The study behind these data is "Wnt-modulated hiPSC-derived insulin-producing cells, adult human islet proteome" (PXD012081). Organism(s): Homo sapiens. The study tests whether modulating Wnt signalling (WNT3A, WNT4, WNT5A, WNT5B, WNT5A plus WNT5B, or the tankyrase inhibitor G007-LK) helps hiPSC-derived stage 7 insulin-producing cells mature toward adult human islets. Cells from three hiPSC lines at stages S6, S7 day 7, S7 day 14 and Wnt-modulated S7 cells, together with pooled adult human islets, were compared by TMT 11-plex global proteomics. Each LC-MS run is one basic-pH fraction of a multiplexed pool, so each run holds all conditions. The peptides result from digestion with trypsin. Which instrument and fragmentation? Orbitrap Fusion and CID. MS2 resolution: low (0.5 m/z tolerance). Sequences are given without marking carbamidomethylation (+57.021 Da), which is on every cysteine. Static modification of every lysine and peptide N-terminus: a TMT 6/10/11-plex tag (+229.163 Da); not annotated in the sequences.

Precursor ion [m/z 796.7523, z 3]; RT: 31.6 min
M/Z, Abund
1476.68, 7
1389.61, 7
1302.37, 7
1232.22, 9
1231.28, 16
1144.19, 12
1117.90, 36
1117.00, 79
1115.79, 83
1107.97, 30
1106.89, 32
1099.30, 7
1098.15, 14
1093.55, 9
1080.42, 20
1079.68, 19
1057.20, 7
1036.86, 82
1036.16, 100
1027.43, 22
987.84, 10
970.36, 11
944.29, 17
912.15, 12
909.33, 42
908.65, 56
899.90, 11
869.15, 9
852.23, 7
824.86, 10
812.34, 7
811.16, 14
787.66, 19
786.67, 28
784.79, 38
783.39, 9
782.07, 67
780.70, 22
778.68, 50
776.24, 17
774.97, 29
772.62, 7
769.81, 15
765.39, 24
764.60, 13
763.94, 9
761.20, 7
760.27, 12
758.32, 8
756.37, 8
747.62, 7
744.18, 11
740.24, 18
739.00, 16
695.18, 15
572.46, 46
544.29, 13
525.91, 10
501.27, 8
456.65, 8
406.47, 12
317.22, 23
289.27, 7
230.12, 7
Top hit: SPSAPAATSSASSSTSSYKR
Probability correct: 0.99
Elemental formula: C94[13C]8H168N26[15N]2O37
Calculated mass: 2387.2334 Da
Precursor error: +0.7 ppm
Bonds covered: 10 of 19
From protein: Leucine-rich repeat-containing protein 41 (LRRC41, Q15345)
Protein's organism: Homo sapiens
Observed mass: 2387.235 Da
What each peak is:
m/z 782.07: y4
m/z 970.36: y6
m/z 1389.61: y11
m/z 1476.68: y12
m/z 739.00: y12++
m/z 824.86: y14++
m/z 908.65: y16++
m/z 944.29: y17++
m/z 987.84: y18++
m/z 1036.16: y19++
m/z 317.22: b1
m/z 501.27: b3
m/z 572.46: b4
m/z 740.24: b6
m/z 760.27: b15++
m/z 765.39: y4-NH3
m/z 899.90: y16-H2O++
m/z 1027.43: y19-H2O++
m/z 289.27: a1
m/z 783.39: a7
m/z 695.18: y3 or y11++